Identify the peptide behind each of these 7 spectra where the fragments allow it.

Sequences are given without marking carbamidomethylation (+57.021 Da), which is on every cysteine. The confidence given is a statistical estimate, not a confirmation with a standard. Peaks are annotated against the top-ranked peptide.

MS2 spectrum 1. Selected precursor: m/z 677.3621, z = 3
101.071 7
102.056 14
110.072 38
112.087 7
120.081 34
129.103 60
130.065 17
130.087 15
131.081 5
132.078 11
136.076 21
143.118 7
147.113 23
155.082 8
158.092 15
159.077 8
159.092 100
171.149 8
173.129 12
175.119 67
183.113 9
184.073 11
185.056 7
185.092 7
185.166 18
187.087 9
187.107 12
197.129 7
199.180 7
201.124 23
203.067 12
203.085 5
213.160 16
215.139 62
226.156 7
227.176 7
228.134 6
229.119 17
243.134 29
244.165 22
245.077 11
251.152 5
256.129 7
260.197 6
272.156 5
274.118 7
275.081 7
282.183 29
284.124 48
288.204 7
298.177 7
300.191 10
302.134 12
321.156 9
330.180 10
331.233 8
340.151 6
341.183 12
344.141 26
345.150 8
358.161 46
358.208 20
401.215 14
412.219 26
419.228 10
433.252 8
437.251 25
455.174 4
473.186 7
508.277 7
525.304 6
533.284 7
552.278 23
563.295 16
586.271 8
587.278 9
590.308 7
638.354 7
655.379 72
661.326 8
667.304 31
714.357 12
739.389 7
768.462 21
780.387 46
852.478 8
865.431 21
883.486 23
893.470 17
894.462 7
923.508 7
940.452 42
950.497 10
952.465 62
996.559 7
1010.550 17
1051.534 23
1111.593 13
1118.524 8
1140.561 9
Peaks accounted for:
mz,ion
175.119,y1 +R
437.251,y3 +VY
552.278,y4 +D
667.304,y5 +D
780.387,y6 +L
893.470,y7 +I
950.497,b9
739.389,b13^2
158.092,y1-17
321.156,y2-17
226.156,b4-18^2
102.056,immonium E
110.072,immonium H
112.087,immonium R-17
136.076,immonium Y
159.092,immonium W
Possible peptides:
#1 KLINHAEGSWILDDVYR isolated at M+1 | strong, 90%
PTMs: none
Bond coverage: 7 of 16
Protein: Pumilio domain-containing protein (NCU09380, Q7SCW4)

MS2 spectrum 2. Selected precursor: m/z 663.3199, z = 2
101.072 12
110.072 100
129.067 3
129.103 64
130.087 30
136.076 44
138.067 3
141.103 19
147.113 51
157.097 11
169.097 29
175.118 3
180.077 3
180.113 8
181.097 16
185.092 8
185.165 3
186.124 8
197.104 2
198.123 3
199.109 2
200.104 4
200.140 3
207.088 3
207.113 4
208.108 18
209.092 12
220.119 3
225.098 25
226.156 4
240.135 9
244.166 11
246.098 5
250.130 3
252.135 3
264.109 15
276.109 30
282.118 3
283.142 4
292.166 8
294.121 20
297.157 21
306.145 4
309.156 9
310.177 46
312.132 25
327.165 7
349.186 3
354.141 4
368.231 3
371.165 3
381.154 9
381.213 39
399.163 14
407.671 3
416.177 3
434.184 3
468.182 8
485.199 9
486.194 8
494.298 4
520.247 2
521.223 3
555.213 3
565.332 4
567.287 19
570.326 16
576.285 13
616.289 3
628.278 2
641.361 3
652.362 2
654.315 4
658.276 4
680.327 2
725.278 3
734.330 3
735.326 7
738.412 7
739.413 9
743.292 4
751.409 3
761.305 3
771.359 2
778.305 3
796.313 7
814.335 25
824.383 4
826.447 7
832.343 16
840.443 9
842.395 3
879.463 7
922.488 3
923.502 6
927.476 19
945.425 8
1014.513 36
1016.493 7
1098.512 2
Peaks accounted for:
mz,ion
147.113,y1 +K
310.177,y2 +Y
381.213,y3 +A
494.298,y4 +I
565.332,y5 +A
652.362,y6 +S
840.443,y8 +ST
927.476,y9 +S
1014.513,y10 +S
576.285,y11^2 +H
312.132,b3 +SSH
399.163,b4 +S
486.194,b5 +S
761.305,b8 +STS
381.154,b8^2
832.343,b9 +A
945.425,b10 +I
129.103,y1-18
130.087,y1-17
292.166,y2-18
567.287,y11-18^2
294.121,b3-18
468.182,b5-18
555.213,b6-18
743.292,b8-18
814.335,b9-18
407.671,b9-18^2
371.165,a4
654.315,precursor-18^2
197.104,internal-SH-28
207.088,internal-SH-18
225.098,internal-SH
110.072,immonium H
136.076,immonium Y
Possible peptides:
#1 SSHSSSTSAIAYK | very strong, 99%
PTMs: none
Bond coverage: 10 of 12
Protein: Acetolactate synthase small subunit (ilv-4, Q1K5I3)

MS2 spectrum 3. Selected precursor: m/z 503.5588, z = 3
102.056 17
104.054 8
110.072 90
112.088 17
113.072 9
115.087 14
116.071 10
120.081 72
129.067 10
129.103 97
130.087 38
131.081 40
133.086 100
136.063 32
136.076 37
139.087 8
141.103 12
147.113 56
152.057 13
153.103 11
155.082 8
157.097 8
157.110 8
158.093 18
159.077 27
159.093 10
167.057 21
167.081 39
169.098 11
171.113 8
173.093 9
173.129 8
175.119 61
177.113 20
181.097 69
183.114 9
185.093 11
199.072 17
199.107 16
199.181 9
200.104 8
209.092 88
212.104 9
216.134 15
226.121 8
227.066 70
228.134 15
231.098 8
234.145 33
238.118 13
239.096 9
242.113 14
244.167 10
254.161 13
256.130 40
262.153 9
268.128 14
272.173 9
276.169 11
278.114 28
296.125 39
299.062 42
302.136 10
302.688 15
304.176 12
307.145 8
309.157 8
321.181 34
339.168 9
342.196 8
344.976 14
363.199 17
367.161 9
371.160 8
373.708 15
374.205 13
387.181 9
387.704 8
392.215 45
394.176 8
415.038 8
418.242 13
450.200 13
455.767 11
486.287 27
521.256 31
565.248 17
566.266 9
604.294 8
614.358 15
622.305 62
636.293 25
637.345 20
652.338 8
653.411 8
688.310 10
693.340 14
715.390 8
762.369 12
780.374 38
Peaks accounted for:
mz,ion
175.119,y1 +R
262.153,y2 +S
363.199,y3 +T
636.293,y6 +ASD
387.181,y7^2 +H
254.161,b2 +RP
157.110,y1-18
158.093,y1-17
450.200,y9-98^2
637.345,b7-98
387.704,b8-98^2
110.072,immonium H
112.088,immonium R-17
Possible peptides:
#1 RPGSLS[Phospho]GHASDTSR isolated at M+1 | moderate, 70%
#2 RPGS[Phospho]LSGHASDTSR isolated at M+1 | very weak, 10%
The doubt is over which residue is modified.

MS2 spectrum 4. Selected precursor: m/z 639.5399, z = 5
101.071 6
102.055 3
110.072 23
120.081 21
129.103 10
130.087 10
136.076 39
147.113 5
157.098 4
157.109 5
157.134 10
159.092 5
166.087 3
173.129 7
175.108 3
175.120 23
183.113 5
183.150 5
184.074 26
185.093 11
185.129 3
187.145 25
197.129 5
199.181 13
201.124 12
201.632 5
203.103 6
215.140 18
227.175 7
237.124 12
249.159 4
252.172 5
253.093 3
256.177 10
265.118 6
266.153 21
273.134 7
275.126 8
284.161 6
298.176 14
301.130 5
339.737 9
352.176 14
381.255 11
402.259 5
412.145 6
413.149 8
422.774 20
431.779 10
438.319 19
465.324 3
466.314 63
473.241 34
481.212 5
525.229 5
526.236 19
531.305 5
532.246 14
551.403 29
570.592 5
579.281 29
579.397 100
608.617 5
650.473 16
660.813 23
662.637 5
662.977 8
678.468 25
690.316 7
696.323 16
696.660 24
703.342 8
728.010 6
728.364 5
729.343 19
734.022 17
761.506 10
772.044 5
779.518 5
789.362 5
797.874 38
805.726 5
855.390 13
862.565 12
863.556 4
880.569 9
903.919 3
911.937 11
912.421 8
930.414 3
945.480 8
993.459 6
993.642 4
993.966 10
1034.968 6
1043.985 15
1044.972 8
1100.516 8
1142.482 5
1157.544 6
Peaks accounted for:
mz,ion
175.120,y1 +R
402.259,y3 +AR
201.632,y3^2
531.305,y4 +E
266.153,y4^2
703.342,y6 +GD
352.176,y6^2
945.480,y8 +LE
473.241,y8^2
1157.544,y10 +PD
579.281,y10^2
660.813,y11^2 +Y
729.343,y12^2 +H
797.874,y13^2 +H
532.246,y13^3
855.390,y14^2 +D
570.592,y14^3
911.937,y15^2 +L
993.459,y16^2 +Y
662.637,y16^3
1043.985,y17^2 +T
696.323,y17^3
1100.516,y18^2 +L
734.022,y18^3
256.177,b2 +RV
466.314,b4 +PI
579.397,b5 +I
678.468,b6 +V
339.737,b6^2
779.518,b7 +T
880.569,b8 +T
993.642,b9 +L
157.109,y1-18
789.362,y13-17^2
1034.968,y17-18^2
120.081,b2-17^2
761.506,b7-18
381.255,b7-18^2
862.565,b8-18
431.779,b8-18^2
438.319,a4
551.403,a5
650.473,a6
173.129,internal-VT-28
175.108,internal-TT-28
183.113,internal-VT-18
185.093,internal-TT-18
187.145,internal-TL-28
197.129,internal-VP
199.181,internal-II-28
201.124,internal-VT
203.103,internal-TT
215.140,internal-TL
227.175,internal-II
237.124,internal-TY-28
253.093,internal-DH
265.118,internal-TY
273.134,internal-HY-28
275.126,internal-HH
301.130,internal-HY
102.055,immonium E
110.072,immonium H
136.076,immonium Y
662.977,y16^3+i
696.660,y17^3+i
993.966,y16^2+i
Possible peptides:
#1 RVPIIVTTLLTYLDHHYPDLEGDEARR isolated at M+1 | very strong, 99%
PTMs: none
Bond coverage: 20 of 26
Protein: Rho-GTPase-activating protein 8 (NCU09537, Q7S2C4)

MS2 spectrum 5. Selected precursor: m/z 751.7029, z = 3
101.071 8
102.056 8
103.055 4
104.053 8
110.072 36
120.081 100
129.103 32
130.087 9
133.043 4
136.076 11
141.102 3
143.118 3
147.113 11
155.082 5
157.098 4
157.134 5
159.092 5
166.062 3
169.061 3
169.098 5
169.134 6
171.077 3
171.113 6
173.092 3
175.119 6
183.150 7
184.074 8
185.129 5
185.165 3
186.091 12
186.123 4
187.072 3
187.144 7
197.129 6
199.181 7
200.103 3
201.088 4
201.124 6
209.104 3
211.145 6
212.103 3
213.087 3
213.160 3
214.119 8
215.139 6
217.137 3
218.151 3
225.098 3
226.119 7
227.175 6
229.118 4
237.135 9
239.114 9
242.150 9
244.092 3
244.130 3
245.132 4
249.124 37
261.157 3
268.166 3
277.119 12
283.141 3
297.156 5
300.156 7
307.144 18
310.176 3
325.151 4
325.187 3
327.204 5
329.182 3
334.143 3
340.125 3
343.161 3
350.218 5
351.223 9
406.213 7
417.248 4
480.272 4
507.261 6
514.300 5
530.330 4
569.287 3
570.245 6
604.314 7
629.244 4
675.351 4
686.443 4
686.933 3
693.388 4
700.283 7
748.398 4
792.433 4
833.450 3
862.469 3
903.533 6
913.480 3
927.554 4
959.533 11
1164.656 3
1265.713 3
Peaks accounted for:
mz,ion
147.113,y1 +K
307.144,y2 +C
406.213,y3 +V
507.261,y4 +T
748.398,y6 +LQ
277.119,b2 +FE
334.143,b3 +G
129.103,y1-18
130.087,y1-17
245.132,y4-18^2
249.124,a2
214.119,internal-GGV
244.092,internal-EGG
327.204,internal-GGVL
329.182,internal-QTV
340.125,internal-SHD
343.161,internal-EGGV
101.071,immonium Q
102.056,immonium E
104.053,immonium M
110.072,immonium H
120.081,immonium F
133.043,immonium C(cam)
Possible peptides:
#1 FEGGVLMVSHDVTMLQTVCK isolated at M+2 | moderate, 65%

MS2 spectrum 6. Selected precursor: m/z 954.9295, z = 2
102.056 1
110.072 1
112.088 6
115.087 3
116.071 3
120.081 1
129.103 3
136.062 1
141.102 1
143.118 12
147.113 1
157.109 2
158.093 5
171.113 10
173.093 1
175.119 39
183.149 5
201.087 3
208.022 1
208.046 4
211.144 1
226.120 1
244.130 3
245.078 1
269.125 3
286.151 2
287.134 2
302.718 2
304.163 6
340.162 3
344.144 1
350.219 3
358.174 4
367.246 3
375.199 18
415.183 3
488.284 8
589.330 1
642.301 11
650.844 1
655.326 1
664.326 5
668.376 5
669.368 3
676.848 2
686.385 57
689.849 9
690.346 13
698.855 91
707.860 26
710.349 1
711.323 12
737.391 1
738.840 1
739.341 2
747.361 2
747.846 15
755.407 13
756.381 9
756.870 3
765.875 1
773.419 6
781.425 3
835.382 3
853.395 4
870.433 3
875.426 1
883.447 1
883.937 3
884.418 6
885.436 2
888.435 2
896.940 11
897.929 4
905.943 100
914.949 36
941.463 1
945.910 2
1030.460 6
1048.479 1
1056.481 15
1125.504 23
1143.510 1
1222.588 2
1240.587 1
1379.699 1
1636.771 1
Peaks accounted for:
mz,ion
175.119,y1 +R
304.163,y2 +E
375.199,y3 +A
488.284,y4 +L
589.330,y5 +T
686.385,y6 +P
853.395,y7 +S[Phospho]
747.846,y12^2
171.113,b2 +AV
415.183,b4 +ED
781.425,b7 +PIR
941.463,b8 +C
1056.481,b9 +D
157.109,y1-18
158.093,y1-17
286.151,y2-18
287.134,y2-17
358.174,y3-17
668.376,y6-18
669.368,y6-17
755.407,y7-98
835.382,y7-18
870.433,y8-98
1030.460,y9-98
698.855,y12-98^2
738.840,y12-18^2
739.341,y12-17^2
1125.504,b10-98
1636.771,b15-98
143.118,a2
905.943,precursor-98^2
173.093,internal-AE-28
183.149,internal-PI-28
201.087,internal-AE
211.144,internal-PI
245.078,internal-ED
344.144,internal-VED
367.246,internal-PIR
642.301,internal-PIRCD
102.056,immonium E
112.088,immonium R-17
Possible peptides:
#1 AVEDPIRCDS[Phospho]PTLAER | very strong, 99%
PTMs: phosphorylation on S10
Bond coverage: 11 of 15
Protein: coproporphyrinogen oxidase (NCU01546, F5H9D4)

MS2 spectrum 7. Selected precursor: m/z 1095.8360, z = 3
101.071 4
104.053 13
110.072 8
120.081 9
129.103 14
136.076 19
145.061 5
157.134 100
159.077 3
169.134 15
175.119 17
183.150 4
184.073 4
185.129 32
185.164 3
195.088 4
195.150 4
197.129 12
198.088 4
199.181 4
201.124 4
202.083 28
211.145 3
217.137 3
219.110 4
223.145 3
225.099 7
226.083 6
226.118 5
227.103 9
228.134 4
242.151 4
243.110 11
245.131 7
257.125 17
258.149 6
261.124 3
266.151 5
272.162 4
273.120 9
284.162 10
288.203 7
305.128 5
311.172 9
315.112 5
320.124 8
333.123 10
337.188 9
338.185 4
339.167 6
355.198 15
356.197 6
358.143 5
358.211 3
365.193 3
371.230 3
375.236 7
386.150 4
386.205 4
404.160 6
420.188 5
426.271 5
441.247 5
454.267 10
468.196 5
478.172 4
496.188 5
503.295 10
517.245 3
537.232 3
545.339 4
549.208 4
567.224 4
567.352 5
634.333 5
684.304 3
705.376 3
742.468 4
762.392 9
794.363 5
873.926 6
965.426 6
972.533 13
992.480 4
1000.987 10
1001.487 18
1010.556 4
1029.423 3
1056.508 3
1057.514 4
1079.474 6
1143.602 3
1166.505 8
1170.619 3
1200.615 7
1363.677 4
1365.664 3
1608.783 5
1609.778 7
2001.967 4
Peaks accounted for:
mz,ion
175.119,y1 +R
288.203,y2 +L
503.295,y5 +GSA
634.333,y6 +M
794.363,y7 +C
965.426,y9 +GN
1079.474,y10 +N
1166.505,y11 +S
243.110,b2 +QN
356.197,b3 +I
225.099,b2-18
226.083,b2-17
338.185,b3-18
339.167,b3-17
1170.619,b10-17
101.071,a1
104.053,immonium M
120.081,immonium F
Possible peptides:
#1 QNIESFLNKLPEMFAN[Deamidated]NQSNGNCMGSALR | very weak, 25%
#2 QNIESFLN[Deamidated]KLPEMFANNQSNGNCMGSALR | very weak, 25%
#3 QNIESFLNKLPEMFANN[Deamidated]QSNGNCMGSALR | very weak, 25%
#4 QNIESFLNKLPEMFANNQSNGNCMGSALR isolated at M+1 | very weak, 10%
The extra dalton could be deamidation or an isotope peak.
Protein: Protein transport protein sec24 (sec24, Q7S4P3)

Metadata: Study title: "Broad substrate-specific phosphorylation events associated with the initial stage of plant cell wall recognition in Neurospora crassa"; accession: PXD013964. Sample origin: Neurospora crassa. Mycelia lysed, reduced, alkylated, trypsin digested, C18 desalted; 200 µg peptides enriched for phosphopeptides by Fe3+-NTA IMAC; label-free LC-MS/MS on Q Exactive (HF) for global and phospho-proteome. Cleavage enzyme: trypsin.